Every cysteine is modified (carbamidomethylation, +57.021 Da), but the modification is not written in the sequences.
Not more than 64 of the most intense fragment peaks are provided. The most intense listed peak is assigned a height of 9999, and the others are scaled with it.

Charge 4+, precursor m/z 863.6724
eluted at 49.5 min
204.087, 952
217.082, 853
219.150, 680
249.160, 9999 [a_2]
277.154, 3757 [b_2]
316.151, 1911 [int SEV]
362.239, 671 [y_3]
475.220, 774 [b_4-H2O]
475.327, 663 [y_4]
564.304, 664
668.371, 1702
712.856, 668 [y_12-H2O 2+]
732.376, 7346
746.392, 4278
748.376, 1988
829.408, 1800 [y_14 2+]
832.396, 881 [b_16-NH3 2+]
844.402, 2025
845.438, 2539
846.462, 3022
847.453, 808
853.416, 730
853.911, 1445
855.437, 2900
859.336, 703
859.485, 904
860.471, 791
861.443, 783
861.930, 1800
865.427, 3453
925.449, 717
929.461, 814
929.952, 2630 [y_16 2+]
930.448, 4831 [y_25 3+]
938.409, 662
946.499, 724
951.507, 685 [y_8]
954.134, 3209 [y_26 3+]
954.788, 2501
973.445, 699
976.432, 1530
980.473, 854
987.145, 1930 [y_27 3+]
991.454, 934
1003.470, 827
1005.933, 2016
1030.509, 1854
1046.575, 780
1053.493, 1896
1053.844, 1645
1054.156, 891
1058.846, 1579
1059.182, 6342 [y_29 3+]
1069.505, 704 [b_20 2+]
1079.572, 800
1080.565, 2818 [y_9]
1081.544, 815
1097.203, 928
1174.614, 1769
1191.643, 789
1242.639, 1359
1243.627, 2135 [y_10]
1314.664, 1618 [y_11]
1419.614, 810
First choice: YLSEVASGDNKQTTVSNSQQAYQ(+0.98)EAFEISKK
Confidence: 80%
Alternatives: other (confidence 20%)
Neutral mass: 3450.660 Da

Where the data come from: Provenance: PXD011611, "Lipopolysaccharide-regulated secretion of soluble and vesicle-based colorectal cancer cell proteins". Sample organism: Homo sapiens. The sample: health: colorectal cancer. The peptides result from digestion with trypsin. Setup: Q Exactive, HCD.